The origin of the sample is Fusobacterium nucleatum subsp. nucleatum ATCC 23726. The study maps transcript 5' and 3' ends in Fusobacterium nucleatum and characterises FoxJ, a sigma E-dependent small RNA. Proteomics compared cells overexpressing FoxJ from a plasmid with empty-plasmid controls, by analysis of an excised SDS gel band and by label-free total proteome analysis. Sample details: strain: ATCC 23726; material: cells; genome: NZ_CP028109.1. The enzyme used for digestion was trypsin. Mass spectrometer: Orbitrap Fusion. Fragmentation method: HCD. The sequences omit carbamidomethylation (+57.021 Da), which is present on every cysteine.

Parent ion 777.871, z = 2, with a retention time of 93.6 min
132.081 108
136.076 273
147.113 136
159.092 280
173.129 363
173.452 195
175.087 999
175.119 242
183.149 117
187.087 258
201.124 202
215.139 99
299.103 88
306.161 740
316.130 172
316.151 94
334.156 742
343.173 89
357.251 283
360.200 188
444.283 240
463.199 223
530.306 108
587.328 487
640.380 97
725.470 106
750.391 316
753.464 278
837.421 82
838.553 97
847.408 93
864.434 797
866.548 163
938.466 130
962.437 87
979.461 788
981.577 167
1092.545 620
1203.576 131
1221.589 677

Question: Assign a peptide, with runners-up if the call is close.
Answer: FWEIDNYGGIGQR (confident, 99%)

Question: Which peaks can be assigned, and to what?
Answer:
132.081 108 none
136.076 273 Y immonium
147.113 136 none
159.092 280 W immonium
173.129 363 none
173.452 195 none
175.087 999 none
175.119 242 y1
183.149 117 none
187.087 258 none
201.124 202 none
215.139 99 none
299.103 88 none
306.161 740 a2
316.130 172 internal-WE
316.151 94 none
334.156 742 b2
343.173 89 y3-NH3
357.251 283 none
360.200 188 y3
444.283 240 none
463.199 223 b3
530.306 108 y5
587.328 487 y6
640.380 97 none
725.470 106 none
750.391 316 y7
753.464 278 none
837.421 82 none
838.553 97 none
847.408 93 y8-NH3
864.434 797 y8
866.548 163 none
938.466 130 none
962.437 87 y9-NH3
979.461 788 y9
981.577 167 none
1092.545 620 y10
1203.576 131 y11-H2O
1221.589 677 y11